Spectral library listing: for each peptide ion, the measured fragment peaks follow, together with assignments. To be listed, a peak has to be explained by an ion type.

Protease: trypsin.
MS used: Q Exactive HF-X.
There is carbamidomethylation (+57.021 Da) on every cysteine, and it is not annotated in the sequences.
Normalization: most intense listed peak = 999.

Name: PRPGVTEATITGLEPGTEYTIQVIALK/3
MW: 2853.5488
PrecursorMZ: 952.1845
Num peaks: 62
101.071 48 immonium Q
102.055 83 immonium E
129.102 999 y1-H2O
130.086 83 y1-NH3
136.076 630 immonium Y
143.118 97 GL-CO internal
147.113 196 y1
155.081 82 PG internal
171.113 79 GL internal
173.128 97 VT-CO internal
187.144 67 TI-CO internal
197.128 57 TI-H2O internal
199.108 80 EP-CO internal
201.123 56 VT internal
215.139 80 TI internal
227.103 179 EP internal
242.186 60 y2-H2O
243.133 47 LE internal
254.162 110 b2
256.129 61 PGT internal
260.196 60 y2
272.159 56 ITG internal
331.233 107 y3
340.185 68 LEP internal
385.171 103 EPGT internal
401.203 62 VTEA internal
444.318 85 y4
446.238 104 b9-H2O²⁺
455.242 101 b9²⁺
502.780 62 b10-H2O²⁺
511.784 42 b10²⁺
548.235 52 PGTEY internal
553.304 85 b11-H2O²⁺
562.307 75 b11²⁺
581.814 164 b12-H2O²⁺
590.819 235 b12²⁺
647.362 77 b13²⁺
671.444 95 y6
707.901 104 y13-H2O²⁺
708.393 61 y13-NH3²⁺
711.884 109 b14²⁺
716.906 417 y13²⁺
737.395 58 b7
784.532 79 y7
808.432 65 b8
885.577 187 y8
891.468 184 b9-H2O
909.479 100 b9
994.567 70 a10
1022.563 188 b10
1048.639 196 y9
1105.604 62 b11-H2O
1123.614 64 b11
1180.633 267 b12
1265.726 61 a13
1278.734 70 y11
1293.716 127 b13
1335.754 95 y12
1394.764 98 a14
1422.759 582 b14
1432.804 621 y13
1561.843 48 y14
Confidence: 0.90

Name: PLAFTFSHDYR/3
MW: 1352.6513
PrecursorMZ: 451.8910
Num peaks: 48
110.071 191 immonium H
112.087 33 immonium R-NH3
120.081 999 immonium F
136.076 120 immonium Y
157.133 135 LA-CO internal
158.092 33 y1-NH3
175.119 187 y1
183.149 824 a2
185.128 115 LA internal
191.118 335 AF-CO internal
211.144 277 b2
219.112 198 AF internal
221.128 202 FT-CO internal
225.098 33 SH internal
231.112 52 FT-H2O internal
235.108 27 FS internal
249.123 97 FT internal
253.093 40 HD internal
282.181 107 b3
295.637 140 y4²⁺
302.150 91 AFT-H2O internal
320.159 80 AFT internal
321.157 27 y2-NH3
332.196 22 LAF internal
338.181 923 y2
339.153 122 y5²⁺
340.124 52 SHD internal
401.255 25 a4
403.684 22 y6-H2O²⁺
412.686 74 y6²⁺
429.250 27 b4
463.210 137 y7²⁺
487.194 41 FSHD internal
502.302 20 a5
527.741 40 y8-H2O²⁺
530.297 33 b5
536.743 84 y8²⁺
563.259 26 y9-H2O²⁺
572.264 72 y9²⁺
590.267 165 y4
659.285 42 y5-H2O
677.299 506 y5
806.350 67 y6-H2O
824.367 396 y6
908.396 31 y7-NH3
925.414 483 y7
1072.484 127 y8
1143.522 35 y9
Confidence: 0.99